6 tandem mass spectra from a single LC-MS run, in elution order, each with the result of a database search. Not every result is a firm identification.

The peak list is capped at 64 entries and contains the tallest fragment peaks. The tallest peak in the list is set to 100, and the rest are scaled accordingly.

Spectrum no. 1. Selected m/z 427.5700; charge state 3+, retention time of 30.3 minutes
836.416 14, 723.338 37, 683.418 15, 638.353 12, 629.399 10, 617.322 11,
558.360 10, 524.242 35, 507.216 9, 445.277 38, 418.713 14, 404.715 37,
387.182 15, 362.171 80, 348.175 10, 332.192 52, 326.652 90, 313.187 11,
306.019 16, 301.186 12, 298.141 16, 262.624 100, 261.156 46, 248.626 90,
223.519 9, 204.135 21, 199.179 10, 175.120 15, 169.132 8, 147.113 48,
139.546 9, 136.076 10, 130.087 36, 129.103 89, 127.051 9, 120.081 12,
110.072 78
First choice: (+26.02)-RM(+15.99)GHAGAIIAGGK (0.90)
Intensity explained: 75% | Taxon: Homo sapiens | Precursor neutral mass: 1279.688 Da | Stretches of unproven order: R1-G3
Peak annotations:
836.416 14 b8, 723.338 37 b7, 683.418 15 unknown, 638.353 12 unknown, 629.399 10 y7, 617.322 11 unknown,
558.360 10 y6, 524.242 35 b4, 507.216 9 b4-17, 445.277 38 y5, 418.713 14 b8(2+), 404.715 37 unknown,
387.182 15 b3, 362.171 80 b7(2+), 348.175 10 unknown, 332.192 52 y4, 326.652 90 b6(2+), 313.187 11 AGAI internal,
306.019 16 unknown, 301.186 12 unknown, 298.141 16 b5(2+), 262.624 100 b4(2+), 261.156 46 y3, 248.626 90 unknown,
223.519 9 unknown, 204.135 21 y2, 199.179 10 unknown, 175.120 15 unknown, 169.132 8 unknown, 147.113 48 y1,
139.546 9 unknown, 136.076 10 unknown, 130.087 36 y1-17, 129.103 89 y1-18, 127.051 9 unknown, 120.081 12 unknown,
110.072 78 Imm-H

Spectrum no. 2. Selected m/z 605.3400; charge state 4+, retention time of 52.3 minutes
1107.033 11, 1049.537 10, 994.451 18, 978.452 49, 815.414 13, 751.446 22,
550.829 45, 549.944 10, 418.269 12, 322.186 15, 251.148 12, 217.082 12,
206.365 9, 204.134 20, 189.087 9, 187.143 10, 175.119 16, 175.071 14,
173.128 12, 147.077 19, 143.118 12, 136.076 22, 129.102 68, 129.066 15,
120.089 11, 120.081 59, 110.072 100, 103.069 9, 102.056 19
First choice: SSEYERIEIPIHIVPHVTIGK isolated at M+1 (0.90)
Intensity explained: 58% | Taxon: Homo sapiens | Precursor neutral mass: 2417.331 Da (M+1 peak) | Stretches of unproven order: E3-E8, I9-I11, H12-V14, P15-V17, T18-I19, G20-K21
Peak annotations:
1107.033 11 unknown, 1049.537 10 unknown, 994.451 18 b8, 978.452 49 unknown, 815.414 13 unknown, 751.446 22 y7,
550.829 45 y10(2+), 549.944 10 unknown, 418.269 12 y4, 322.186 15 unknown, 251.148 12 unknown, 217.082 12 SE internal,
206.365 9 unknown, 204.134 20 y2, 189.087 9 SE-28 internal, 187.143 10 unknown, 175.119 16 unknown, 175.071 14 b2,
173.128 12 unknown, 147.077 19 a2, 143.118 12 unknown, 136.076 22 Imm-Y, 129.102 68 y1-18, 129.066 15 unknown,
120.089 11 unknown, 120.081 59 unknown, 110.072 100 Imm-H, 103.069 9 unknown, 102.056 19 Imm-E

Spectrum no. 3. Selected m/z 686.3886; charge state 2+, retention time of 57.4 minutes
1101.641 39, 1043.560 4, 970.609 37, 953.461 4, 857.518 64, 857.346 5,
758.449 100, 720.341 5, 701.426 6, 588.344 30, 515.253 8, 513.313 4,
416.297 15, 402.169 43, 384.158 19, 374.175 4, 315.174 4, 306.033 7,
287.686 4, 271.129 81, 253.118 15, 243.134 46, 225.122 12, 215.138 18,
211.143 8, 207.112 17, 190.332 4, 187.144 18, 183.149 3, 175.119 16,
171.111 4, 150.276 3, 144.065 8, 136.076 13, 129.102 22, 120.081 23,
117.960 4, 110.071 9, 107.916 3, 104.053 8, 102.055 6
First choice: (+42.01)-EVMLVGIGDKIR (0.70)
Precursor neutral mass: 1370.763 Da
Peak annotations:
1101.641 39 y10, 1043.560 4 unknown, 970.609 37 y9, 953.461 4 unknown, 857.518 64 y8, 857.346 5 unknown,
758.449 100 y7, 720.341 5 unknown, 701.426 6 y6, 588.344 30 y5, 515.253 8 b4, 513.313 4 y4-18,
416.297 15 y3, 402.169 43 b3, 384.158 19 b3-18, 374.175 4 a3, 315.174 4 unknown, 306.033 7 unknown,
287.686 4 unknown, 271.129 81 b2, 253.118 15 b2-18, 243.134 46 a2, 225.122 12 unknown, 215.138 18 unknown,
211.143 8 unknown, 207.112 17 unknown, 190.332 4 unknown, 187.144 18 unknown, 183.149 3 unknown, 175.119 16 y1,
171.111 4 GI internal, 150.276 3 unknown, 144.065 8 a1, 136.076 13 unknown, 129.102 22 unknown, 120.081 23 unknown,
117.960 4 unknown, 110.071 9 unknown, 107.916 3 unknown, 104.053 8 Imm-M, 102.055 6 Imm-E

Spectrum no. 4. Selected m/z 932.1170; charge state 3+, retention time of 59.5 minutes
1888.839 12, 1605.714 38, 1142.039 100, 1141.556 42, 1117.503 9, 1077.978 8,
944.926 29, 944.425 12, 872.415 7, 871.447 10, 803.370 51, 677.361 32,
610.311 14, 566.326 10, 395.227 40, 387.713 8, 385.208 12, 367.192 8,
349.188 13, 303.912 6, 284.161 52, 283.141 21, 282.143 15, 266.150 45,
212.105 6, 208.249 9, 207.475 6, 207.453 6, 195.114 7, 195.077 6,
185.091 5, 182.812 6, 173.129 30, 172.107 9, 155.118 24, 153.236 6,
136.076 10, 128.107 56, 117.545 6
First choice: (+42.01)-LQTQPPSLPGQPPMYSGTFDC(+57.02)FRK (0.35)
Precursor neutral mass: 2793.329 Da
Peak annotations:
1888.839 12 unknown, 1605.714 38 y13, 1142.039 100 unknown, 1141.556 42 y20(2+), 1117.503 9 y9, 1077.978 8 unknown,
944.926 29 unknown, 944.425 12 y16(2+), 872.415 7 y6, 871.447 10 unknown, 803.370 51 y13(2+), 677.361 32 unknown,
610.311 14 b5, 566.326 10 unknown, 395.227 40 PPSL internal, 387.713 8 unknown, 385.208 12 b3, 367.192 8 b3-18,
349.188 13 unknown, 303.912 6 unknown, 284.161 52 b2, 283.141 21 PGQ internal, 282.143 15 PPS internal, 266.150 45 b2-18,
212.105 6 unknown, 208.249 9 unknown, 207.475 6 unknown, 207.453 6 unknown, 195.114 7 PP internal, 195.077 6 unknown,
185.091 5 PS internal, 182.812 6 unknown, 173.129 30 unknown, 172.107 9 unknown, 155.118 24 unknown, 153.236 6 unknown,
136.076 10 Imm-Y, 128.107 56 a1, 117.545 6 unknown

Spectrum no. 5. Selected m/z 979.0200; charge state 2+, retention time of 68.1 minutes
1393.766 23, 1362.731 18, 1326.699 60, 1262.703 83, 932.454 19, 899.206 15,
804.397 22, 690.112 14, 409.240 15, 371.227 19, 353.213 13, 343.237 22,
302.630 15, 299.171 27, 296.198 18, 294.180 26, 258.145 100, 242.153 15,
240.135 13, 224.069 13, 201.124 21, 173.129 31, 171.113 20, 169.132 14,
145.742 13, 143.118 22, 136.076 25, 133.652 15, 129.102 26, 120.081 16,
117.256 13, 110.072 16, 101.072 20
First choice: SLGLQMPVVVQSM(+15.99)YIFK isolated at M+1 (0.85)
Intensity explained: 62% | Taxon: Homo sapiens | Precursor neutral mass: 1956.025 Da (M+1 peak) | Stretches of unproven order: S1-L2, Q5-M6, P7-V10, S12-I15, F16-K17
Peak annotations:
1393.766 23 unknown, 1362.731 18 unknown, 1326.699 60 y11, 1262.703 83 unknown, 932.454 19 y7, 899.206 15 unknown,
804.397 22 y6, 690.112 14 unknown, 409.240 15 unknown, 371.227 19 b4, 353.213 13 b4-18, 343.237 22 unknown,
302.630 15 unknown, 299.171 27 GLQ internal, 296.198 18 PVV internal, 294.180 26 y2, 258.145 100 b3, 242.153 15 unknown,
240.135 13 b3-18, 224.069 13 unknown, 201.124 21 b2, 173.129 31 a2, 171.113 20 LG internal, 169.132 14 unknown,
145.742 13 unknown, 143.118 22 LG-28 internal, 136.076 25 Imm-Y, 133.652 15 unknown, 129.102 26 y1-18, 120.081 16 Imm-F,
117.256 13 unknown, 110.072 16 unknown, 101.072 20 Imm-Q

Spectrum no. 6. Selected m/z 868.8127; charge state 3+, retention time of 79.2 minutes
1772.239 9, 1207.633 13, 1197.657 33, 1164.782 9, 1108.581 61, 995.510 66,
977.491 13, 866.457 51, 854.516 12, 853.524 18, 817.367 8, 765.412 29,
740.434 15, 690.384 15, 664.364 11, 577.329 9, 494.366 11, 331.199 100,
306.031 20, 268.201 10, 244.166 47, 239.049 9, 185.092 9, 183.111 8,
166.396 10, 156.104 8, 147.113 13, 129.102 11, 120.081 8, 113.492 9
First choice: (+26.02)-IKLIDMLSEAGLSVIETTSFVSPK (0.85)
Intensity explained: 84% | Taxon: Homo sapiens | Precursor neutral mass: 2603.416 Da | Stretches of unproven order: I1-K2, D5-M6, S8-G11, L12-S13, F20-V21
Peak annotations:
1772.239 9 unknown, 1207.633 13 y11, 1197.657 33 b11, 1164.782 9 unknown, 1108.581 61 y10, 995.510 66 y9,
977.491 13 y9-18, 866.457 51 y8, 854.516 12 unknown, 853.524 18 b7, 817.367 8 unknown, 765.412 29 y7,
740.434 15 b6, 690.384 15 b13-18(2+), 664.364 11 y6, 577.329 9 y5, 494.366 11 b4, 331.199 100 y3,
306.031 20 unknown, 268.201 10 b2, 244.166 47 y2, 239.049 9 unknown, 185.092 9 SP internal, 183.111 8 unknown,
166.396 10 unknown, 156.104 8 unknown, 147.113 13 y1, 129.102 11 y1-18, 120.081 8 Imm-F, 113.492 9 unknown

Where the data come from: Material from Homo sapiens was analysed. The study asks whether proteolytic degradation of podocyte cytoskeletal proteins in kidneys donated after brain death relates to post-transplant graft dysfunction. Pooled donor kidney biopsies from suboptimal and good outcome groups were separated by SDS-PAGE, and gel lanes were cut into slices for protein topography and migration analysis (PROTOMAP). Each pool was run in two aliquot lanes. Sample conditions: run type: fraction series; material: kidney cortex biopsy, pooled; fraction: gel slice 17. For digestion, trypsin was used. Recorded on Q Exactive HF.